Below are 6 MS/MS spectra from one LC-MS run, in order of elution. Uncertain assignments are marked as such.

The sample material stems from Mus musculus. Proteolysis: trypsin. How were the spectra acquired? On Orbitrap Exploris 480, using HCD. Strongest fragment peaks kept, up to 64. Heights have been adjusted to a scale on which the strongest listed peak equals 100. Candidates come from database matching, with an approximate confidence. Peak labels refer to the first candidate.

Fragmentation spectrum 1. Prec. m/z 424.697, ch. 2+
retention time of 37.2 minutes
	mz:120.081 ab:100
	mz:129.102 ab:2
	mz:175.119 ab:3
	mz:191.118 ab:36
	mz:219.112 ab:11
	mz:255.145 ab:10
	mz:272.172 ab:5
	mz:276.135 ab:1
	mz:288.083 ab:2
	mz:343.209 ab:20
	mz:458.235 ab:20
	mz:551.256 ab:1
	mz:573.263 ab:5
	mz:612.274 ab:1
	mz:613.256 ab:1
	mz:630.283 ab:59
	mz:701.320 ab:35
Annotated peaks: {"120.081": "immonium F", "175.119": "y1+", "191.118": "a2+", "219.112": "b2+", "255.145": "y2-NH3+", "272.172": "y2+", "276.135": "b3+", "288.083": "int GDD", "343.209": "y3+", "458.235": "y4+", "573.263": "y5+", "612.274": "y6-H2O+", "613.256": "y6-NH3+", "630.283": "y6+", "701.320": "y7+"}
Best candidate: FAGDDAPR (secure, 99%)
Modified residues: none; Bonds covered: 7 of 7; Observed mass: 847.379 Da

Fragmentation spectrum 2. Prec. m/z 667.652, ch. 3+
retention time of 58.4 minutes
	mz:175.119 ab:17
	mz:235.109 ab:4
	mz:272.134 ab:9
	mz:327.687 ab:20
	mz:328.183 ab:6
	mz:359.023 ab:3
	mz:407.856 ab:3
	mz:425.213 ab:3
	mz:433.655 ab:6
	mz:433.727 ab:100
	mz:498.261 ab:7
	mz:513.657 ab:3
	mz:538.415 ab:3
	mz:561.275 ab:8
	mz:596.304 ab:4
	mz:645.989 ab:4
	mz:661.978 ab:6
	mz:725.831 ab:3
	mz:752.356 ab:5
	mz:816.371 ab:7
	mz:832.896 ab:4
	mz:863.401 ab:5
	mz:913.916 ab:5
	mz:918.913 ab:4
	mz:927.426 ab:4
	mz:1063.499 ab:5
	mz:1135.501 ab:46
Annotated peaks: {"175.119": "y1+", "272.134": "int RD", "327.687": "y5++", "425.213": "y7-NH3++", "433.727": "y7++", "498.261": "y4+", "661.978": "parent-NH3+++", "725.831": "y12-NH3++", "832.896": "y14-NH3++", "913.916": "b16++", "1135.501": "b10+"}
Best candidate: FGDTLNESRDPDRPPER (probable, 90%)
Modified residues: none; Bonds covered: 4 of 16; Observed mass: 1999.934 Da

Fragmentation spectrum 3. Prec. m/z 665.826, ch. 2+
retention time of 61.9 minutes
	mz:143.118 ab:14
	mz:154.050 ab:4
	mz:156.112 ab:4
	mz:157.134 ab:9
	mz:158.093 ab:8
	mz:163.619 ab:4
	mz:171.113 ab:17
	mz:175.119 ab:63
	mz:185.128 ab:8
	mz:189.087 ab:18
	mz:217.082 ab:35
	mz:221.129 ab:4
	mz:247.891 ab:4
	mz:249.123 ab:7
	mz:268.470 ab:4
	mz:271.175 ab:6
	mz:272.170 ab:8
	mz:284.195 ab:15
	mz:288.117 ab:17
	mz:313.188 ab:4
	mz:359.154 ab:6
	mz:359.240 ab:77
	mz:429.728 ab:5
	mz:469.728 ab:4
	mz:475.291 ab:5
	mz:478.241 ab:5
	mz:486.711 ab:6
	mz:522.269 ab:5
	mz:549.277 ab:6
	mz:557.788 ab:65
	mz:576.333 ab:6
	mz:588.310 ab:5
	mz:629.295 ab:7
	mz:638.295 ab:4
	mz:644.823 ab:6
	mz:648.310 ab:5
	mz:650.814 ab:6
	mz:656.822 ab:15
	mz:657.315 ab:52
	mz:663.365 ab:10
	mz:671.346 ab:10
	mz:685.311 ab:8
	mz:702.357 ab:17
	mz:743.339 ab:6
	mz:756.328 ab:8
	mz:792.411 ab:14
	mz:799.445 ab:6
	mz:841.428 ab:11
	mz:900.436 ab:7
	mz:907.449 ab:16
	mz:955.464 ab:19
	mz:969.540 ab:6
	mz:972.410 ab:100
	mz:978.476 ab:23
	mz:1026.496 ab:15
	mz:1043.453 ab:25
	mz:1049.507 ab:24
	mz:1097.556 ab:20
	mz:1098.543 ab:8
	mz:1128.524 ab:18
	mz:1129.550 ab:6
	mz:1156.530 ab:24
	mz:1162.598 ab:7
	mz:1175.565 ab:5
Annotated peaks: {"157.134": "int AL-CO", "158.093": "y1-NH3+", "175.119": "y1+", "185.128": "int AL", "189.087": "a2+", "217.082": "b2+", "271.175": "y2-NH3+", "288.117": "b3+", "359.154": "b4+", "359.240": "y3+", "429.728": "y7++", "478.241": "y8-NH3++", "486.711": "b9++", "522.269": "y9++", "549.277": "y10-NH3++", "557.788": "y10++", "588.310": "y5+", "629.295": "b6+", "656.822": "parent-H2O++", "657.315": "parent-NH3++", "702.357": "y6+", "743.339": "b7+", "841.428": "y7-NH3+", "955.464": "y8-NH3+", "972.410": "b9+", "1026.496": "y9-NH3+", "1043.453": "b10+", "1097.556": "y10-NH3+", "1156.530": "b11+"}
Best candidate: SEAANRNNDALR (secure, 99%)
Modified residues: none; Bonds covered: 9 of 11; Organism: Mus musculus; Observed mass: 1329.637 Da

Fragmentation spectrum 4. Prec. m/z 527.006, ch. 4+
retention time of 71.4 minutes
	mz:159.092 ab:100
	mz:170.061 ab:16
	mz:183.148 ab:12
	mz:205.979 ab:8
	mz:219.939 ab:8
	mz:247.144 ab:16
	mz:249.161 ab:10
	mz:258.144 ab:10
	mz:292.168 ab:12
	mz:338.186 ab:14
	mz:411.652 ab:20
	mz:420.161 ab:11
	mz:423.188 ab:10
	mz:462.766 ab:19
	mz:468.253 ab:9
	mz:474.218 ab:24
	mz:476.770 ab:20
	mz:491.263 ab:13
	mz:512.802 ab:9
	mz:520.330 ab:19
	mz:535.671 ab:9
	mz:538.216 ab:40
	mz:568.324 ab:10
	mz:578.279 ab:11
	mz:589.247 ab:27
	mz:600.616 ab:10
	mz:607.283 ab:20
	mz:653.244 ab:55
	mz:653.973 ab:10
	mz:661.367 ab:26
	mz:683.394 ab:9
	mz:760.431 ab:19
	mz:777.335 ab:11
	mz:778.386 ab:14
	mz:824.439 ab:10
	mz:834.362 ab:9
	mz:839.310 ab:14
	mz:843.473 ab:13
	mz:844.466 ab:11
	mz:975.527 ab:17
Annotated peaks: {"159.092": "immonium W", "258.144": "y2-H2O+", "292.168": "b2+", "411.652": "y6-NH3++", "420.161": "y6++", "423.188": "y3+", "474.218": "y4-CH4SO+", "538.216": "y4+", "589.247": "y5-CH4SO+", "653.244": "y5+", "839.310": "y6+"}
Best candidate: KYPIEHGIITNWDDM(ox)EK (probable, 85%)
Modified residues: oxidation on M15; Bonds covered: 5 of 16; Observed mass: 2103.995 Da

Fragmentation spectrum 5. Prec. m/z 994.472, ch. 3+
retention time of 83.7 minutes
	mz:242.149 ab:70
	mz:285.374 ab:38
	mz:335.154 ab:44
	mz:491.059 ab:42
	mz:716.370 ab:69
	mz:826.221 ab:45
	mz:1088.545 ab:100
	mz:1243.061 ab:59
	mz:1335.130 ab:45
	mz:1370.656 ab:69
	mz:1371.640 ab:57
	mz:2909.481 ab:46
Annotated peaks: {"242.149": "b2+", "716.370": "y8+", "1088.545": "y12+", "1243.061": "y26++", "1335.130": "y28++", "1370.656": "y29++"}
Best candidate: LQAALDNEAGGRPAMEPGN(deam)GSLDLGGDAAGR (uncertain, 50%); alternatively LQAALDN(deam)EAGGRPAMEPGNGSLDLGGDAAGR (outside chance, 5%)
Observed mass: 2980.394 Da

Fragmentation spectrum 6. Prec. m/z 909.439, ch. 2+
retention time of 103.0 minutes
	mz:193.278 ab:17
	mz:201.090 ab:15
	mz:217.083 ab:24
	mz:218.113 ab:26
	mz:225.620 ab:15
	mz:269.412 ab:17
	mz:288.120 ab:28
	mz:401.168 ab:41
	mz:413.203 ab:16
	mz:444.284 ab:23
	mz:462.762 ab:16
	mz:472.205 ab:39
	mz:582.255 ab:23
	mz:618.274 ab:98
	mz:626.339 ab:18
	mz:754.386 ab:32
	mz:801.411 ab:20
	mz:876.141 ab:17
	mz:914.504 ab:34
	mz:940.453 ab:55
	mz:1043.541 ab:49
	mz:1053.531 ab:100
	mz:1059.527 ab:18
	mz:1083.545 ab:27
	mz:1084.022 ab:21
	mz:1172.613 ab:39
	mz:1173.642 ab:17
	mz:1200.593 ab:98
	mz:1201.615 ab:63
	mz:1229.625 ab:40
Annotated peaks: {"201.090": "y2-NH3+", "217.083": "int TD", "218.113": "y2+", "288.120": "int TDA", "401.168": "int PSTD", "472.205": "int PSTDA", "618.274": "y6+", "626.339": "b5+", "754.386": "b6+", "940.453": "b8+", "1053.531": "b9+", "1172.613": "a10+", "1200.593": "b10+"}
Best candidate: FLLDHQGELFPSTDAQ (probable, 90%)
Modified residues: none; Bonds covered: 6 of 15; Organism: Mus musculus; Observed mass: 1816.863 Da